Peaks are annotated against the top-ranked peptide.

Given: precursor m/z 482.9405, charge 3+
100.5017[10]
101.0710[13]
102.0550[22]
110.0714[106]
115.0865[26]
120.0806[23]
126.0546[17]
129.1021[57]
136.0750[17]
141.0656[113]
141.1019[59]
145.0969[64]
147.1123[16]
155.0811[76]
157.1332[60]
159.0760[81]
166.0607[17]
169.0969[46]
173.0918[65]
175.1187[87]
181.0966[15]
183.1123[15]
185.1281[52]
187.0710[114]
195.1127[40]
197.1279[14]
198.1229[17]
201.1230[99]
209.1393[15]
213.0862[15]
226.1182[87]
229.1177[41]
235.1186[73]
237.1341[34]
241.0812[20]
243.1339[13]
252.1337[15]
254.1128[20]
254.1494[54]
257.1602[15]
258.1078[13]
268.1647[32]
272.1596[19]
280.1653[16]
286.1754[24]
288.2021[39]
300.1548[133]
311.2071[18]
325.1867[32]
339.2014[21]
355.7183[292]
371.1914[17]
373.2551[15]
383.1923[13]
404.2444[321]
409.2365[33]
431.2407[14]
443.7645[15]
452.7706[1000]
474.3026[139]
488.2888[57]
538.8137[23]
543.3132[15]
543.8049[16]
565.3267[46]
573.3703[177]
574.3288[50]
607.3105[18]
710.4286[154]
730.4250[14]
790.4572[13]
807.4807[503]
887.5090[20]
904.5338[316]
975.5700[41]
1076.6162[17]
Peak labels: 175.1187: y1 | 373.2551: y3 | 474.3026: y4 | 573.3703: y5 | 710.4286: y6 | 355.7183: y6(2+) | 807.4807: y7 | 404.2444: y7(2+) | 904.5338: y8 | 452.7706: y8(2+) | 975.5700: y9 | 488.2888: y9(2+) | 1076.6162: y10 | 538.8137: y10(2+) | 574.3288: y11(2+) | 187.0710: b2 | 300.1548: b3 | 371.1914: b4 | 257.1602: y2-17 | 790.4572: y7-17 | 887.5090: y8-17 | 443.7645: y8-18(2+) | 565.3267: y11-18(2+) | 159.0760: a2 | 272.1596: a3 | 141.1019: internal AP-28 | 145.0969: internal AT-28 | 155.0811: internal AT-18 | 157.1332: internal LA-28 | 169.0969: internal AP | 173.0918: internal AT | 183.1123: internal VT-18 | 185.1281: internal LA | 195.1127: internal PP | 201.1230: internal VT | 209.1393: internal HV-28 | 229.1177: internal DL | 235.1186: internal PH | 237.1341: internal HV | 268.1647: internal LAT-18 | 286.1754: internal LAT | 431.2407: internal PPHV | 110.0714: imm(H)
Best hit: ADLATAPPHVTVVR
Chance of being right: 99%
Matched intensity: 84%
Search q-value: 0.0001
Source protein: Leucine-rich repeat-containing protein 47 (LRRC47, Q8N1G4)
Protein positions: 570-583
Organism: Homo sapiens
Measured neutral mass: 1445.800 Da
Residues whose order the peaks leave open: A1-D2

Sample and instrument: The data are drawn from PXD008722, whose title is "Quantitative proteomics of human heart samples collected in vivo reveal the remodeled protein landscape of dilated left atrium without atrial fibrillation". The sample was sourced from Homo sapiens. The protease used was trypsin. Acquisition: HCD on Q Exactive.